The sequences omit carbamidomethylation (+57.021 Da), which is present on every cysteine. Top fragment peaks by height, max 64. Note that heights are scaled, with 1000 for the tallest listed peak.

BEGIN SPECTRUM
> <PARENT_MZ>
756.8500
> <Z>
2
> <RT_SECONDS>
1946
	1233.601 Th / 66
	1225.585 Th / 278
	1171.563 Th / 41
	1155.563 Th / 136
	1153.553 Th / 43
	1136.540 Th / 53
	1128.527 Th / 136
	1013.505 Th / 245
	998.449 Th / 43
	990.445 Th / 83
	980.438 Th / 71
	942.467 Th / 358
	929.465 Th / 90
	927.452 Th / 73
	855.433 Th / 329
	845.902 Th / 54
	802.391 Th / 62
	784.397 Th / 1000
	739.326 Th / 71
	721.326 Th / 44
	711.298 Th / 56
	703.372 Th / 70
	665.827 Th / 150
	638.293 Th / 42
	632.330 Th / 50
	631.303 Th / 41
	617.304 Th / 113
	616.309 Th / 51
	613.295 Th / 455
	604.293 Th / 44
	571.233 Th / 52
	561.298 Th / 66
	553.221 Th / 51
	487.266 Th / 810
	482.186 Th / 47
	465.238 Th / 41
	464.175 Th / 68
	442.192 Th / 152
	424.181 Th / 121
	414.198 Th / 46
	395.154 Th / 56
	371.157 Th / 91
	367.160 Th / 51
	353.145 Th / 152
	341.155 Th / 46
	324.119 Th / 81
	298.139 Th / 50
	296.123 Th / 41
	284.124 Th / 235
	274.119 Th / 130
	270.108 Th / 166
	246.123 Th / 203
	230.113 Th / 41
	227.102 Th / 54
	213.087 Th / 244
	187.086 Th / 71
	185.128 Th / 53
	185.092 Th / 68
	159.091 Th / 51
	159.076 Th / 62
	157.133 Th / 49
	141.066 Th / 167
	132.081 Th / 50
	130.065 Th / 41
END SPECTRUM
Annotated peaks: 141.066 = b2-H2O | 159.076 = b2 | 159.091 = Imm-W | 185.092 = PD-CO internal | 213.087 = PD internal | 227.102 = EP internal | 230.113 = ASA internal | 270.108 = b3-H2O | 284.124 = PDA internal | 298.139 = PAE internal | 367.160 = b4-H2O | 371.157 = PDAS internal | 442.192 = PDASA internal | 482.186 = b5-H2O | 487.266 = y4 | 553.221 = b6-H2O | 571.233 = b6 | 604.293 = y12-H2O^2 | 613.295 = y12^2 | 616.309 = y5 | 638.293 = PAEPGW internal | 711.298 = b8-H2O | 784.397 = y7 | 855.433 = y8 | 942.467 = y9 | 1013.505 = y10 | 1128.527 = y11 | 1225.585 = y12
Call: GTEPDASAPAEPGWK
Est. probability: 99%
Modifications: none
Monoisotopic mass: 1511.6892 Da
Intensity explained: 67%
From protein: Zinc finger C3HC-type protein 1 (ZC3HC1, Q86WB0)
Location: 445-459
Species: Homo sapiens

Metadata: The sample was taken from Homo sapiens. Frag. method: HCD.